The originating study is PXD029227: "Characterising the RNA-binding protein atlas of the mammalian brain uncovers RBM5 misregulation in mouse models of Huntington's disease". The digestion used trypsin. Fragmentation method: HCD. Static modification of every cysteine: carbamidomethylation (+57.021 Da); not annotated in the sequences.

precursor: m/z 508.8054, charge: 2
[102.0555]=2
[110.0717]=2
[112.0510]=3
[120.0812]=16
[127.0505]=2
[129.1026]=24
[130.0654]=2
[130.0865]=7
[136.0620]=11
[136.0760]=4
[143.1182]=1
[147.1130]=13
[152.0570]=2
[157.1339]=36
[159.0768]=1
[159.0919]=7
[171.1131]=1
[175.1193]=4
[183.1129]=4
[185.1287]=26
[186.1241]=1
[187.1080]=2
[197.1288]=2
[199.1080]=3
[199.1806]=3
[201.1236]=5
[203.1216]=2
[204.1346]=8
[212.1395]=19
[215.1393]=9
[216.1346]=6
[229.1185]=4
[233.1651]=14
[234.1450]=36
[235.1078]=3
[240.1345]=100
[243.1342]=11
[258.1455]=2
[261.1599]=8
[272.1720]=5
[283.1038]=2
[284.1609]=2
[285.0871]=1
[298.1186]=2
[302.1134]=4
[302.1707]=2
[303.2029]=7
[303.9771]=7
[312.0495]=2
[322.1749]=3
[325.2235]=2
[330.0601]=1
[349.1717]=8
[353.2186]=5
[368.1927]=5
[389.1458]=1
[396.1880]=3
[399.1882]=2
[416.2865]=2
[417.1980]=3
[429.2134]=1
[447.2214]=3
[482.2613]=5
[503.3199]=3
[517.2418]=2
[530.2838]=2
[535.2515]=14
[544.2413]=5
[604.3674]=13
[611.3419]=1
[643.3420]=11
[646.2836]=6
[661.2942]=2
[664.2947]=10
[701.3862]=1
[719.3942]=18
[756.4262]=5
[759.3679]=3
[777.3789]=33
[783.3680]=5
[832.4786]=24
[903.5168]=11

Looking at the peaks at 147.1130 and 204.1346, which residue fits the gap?
The gap amounts to 57.0216; the matching residue is glycine (G) at residue mass 57.0215.

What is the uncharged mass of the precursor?
That works out to 1015.596 Da: (m/z − 1.00728) × 2.

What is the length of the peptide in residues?
Residues: 10.

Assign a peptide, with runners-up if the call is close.
LALDTSLVGK (confidence 0.99)

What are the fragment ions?
157.13 → a2+
185.13 → b2+
129.10 → y1-H2O+
832.48 → y8+
719.39 → y7+
147.11 → y1+
604.37 → y6+
903.52 → y9+
204.13 → y2+
303.20 → y3+
130.09 → y1-NH3+
417.20 → internal LDTS
503.32 → y5+
187.11 → y2-NH3+
284.16 → internal TSL-H2O
302.17 → internal TSL
416.29 → y4+
186.12 → y2-H2O+
701.39 → y7-H2O+

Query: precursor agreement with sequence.
Computed m/z 508.8030, giving +4.8 ppm error.